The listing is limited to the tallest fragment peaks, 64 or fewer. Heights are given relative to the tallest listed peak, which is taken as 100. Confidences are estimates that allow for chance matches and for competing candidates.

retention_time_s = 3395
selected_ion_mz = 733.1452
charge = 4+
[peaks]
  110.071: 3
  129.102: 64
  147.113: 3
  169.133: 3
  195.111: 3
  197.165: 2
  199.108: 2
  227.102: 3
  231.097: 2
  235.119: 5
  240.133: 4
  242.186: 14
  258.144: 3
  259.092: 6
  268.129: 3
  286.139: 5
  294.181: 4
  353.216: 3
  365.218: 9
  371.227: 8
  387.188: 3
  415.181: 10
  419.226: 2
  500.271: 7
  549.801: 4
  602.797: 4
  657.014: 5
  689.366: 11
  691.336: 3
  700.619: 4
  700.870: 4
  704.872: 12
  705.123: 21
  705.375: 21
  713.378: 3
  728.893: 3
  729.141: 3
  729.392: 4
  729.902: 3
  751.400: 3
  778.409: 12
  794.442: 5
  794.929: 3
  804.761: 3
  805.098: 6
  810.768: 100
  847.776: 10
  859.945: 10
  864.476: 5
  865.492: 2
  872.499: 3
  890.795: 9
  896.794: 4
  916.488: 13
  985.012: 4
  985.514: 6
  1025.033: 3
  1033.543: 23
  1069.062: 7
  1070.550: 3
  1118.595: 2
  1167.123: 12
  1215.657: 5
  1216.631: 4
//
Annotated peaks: y1 +K at 147.113 | y4 +GSQ at 419.226 | y7 +SGQ at 691.336 | y14 2+ at 729.902 | y16 2+ +ME at 859.945 | y17 2+ +L at 916.488 | y18 2+ +H at 985.012 | y18 3+ at 657.014 | y19 2+ +P at 1033.543 | y19 3+ at 689.366 | y20 2+ +A at 1069.062 | y21 2+ +V at 1118.595 | y22 2+ +P at 1167.123 | y23 2+ +P at 1215.657 | y23 3+ at 810.768 | y25 3+ +EE at 896.794 | y26 4+ +K at 704.872 | b2 +IK at 242.186 | b3 +E at 371.227 | b4 +E at 500.271 | b8 at 864.476 | b10 2+ +PH at 549.801 | y1-H2O at 129.102 | y2-NH3 at 258.144 | y19-NH3 2+ at 1025.033 | b3-H2O at 353.216 | precursor-NH3 4+ at 728.893 | PP internal at 195.111 | EP-CO internal at 199.108 | EP internal at 227.102 | EE-CO internal at 231.097 | PH internal at 235.119 | EE internal at 259.092 | PPV internal at 294.181 | PPVA internal at 365.218 | KEE internal at 387.188 | immonium H at 110.071 | y26 4+ isotope at 705.123 | y26 4+ 2nd isotope at 705.375 | precursor-NH3 4+ isotope at 729.141 | precursor-NH3 4+ 2nd isotope at 729.392 | y18 2+ isotope at 985.514
Top hit: IKEEPPVAPHLMEQLARLVSSGQGSQK (high, 99%)
Molecular formula: C127H213N37O40S
Theoretical neutral mass: 2928.5491 Da
Precursor error: +0.9 ppm
Matched intensity: 80%
Bond coverage: 15 of 26
From protein: Kelch domain-containing protein 9 (KLHDC9, Q8NEP7)
Protein positions: 228-254
Organism: Homo sapiens
Measured neutral mass: 2928.552 Da

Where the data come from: The sample originates from Homo sapiens. Protease for the digest: trypsin. Fragmentation type: HCD.